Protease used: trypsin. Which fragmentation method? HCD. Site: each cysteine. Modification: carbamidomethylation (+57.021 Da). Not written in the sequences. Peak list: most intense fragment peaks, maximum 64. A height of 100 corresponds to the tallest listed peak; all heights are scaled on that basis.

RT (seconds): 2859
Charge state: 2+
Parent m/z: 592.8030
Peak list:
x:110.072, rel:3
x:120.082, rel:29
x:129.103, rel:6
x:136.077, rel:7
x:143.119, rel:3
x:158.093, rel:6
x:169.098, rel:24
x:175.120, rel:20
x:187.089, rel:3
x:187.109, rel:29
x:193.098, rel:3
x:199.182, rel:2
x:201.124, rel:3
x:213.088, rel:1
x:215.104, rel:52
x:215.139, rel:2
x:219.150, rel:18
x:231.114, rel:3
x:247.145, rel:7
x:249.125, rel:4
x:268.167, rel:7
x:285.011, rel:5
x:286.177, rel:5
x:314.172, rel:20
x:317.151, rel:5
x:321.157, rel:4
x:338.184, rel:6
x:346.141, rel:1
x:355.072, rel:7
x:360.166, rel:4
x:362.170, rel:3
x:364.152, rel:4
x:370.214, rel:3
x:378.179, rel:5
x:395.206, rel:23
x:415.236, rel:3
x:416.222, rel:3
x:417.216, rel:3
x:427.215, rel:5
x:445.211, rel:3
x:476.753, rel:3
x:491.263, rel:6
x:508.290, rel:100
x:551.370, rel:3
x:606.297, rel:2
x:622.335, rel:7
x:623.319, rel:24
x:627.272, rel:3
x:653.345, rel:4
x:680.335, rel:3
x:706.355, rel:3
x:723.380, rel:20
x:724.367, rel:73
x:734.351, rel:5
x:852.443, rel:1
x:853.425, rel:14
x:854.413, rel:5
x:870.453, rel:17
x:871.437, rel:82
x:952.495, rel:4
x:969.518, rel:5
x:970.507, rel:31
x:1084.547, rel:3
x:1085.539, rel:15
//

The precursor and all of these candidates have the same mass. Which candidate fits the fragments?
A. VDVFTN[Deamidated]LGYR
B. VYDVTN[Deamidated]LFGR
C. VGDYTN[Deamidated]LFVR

Which one? A, VDVFTN[Deamidated]LGYR. Matched b and y ions stand at 11 for A, 2 for B and 2 for C.

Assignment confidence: secure, 99%
Peak annotations: 508.290 = y4 | 871.437 = y7 | 724.367 = y6 | 215.104 = b2 | 970.507 = y8 | 120.082 = F immonium | 187.109 = a2 | 623.319 = y5 | 395.206 = y3 | 175.120 = y1 | 314.172 = b3 | 219.150 = int VF-CO | 1085.539 = y9 | 853.425 = y7-H2O | 136.077 = Y immonium | 247.145 = int VF | 338.184 = y2 | 491.263 = y4-NH3 | 158.093 = y1-NH3 | 378.179 = y3-NH3 | 427.215 = y7-H2O^2 | 286.177 = a3 | 854.413 = y7-NH3 | 249.125 = int FT | 321.157 = y2-NH3 | 364.152 = int FTN[Deamidated] | 952.495 = y8-H2O | 706.355 = y6-H2O | 476.753 = y8-H2O^2 | 362.170 = int DVF | 231.114 = int FT-H2O | 606.297 = y5-NH3 | 346.141 = int FTN[Deamidated]-H2O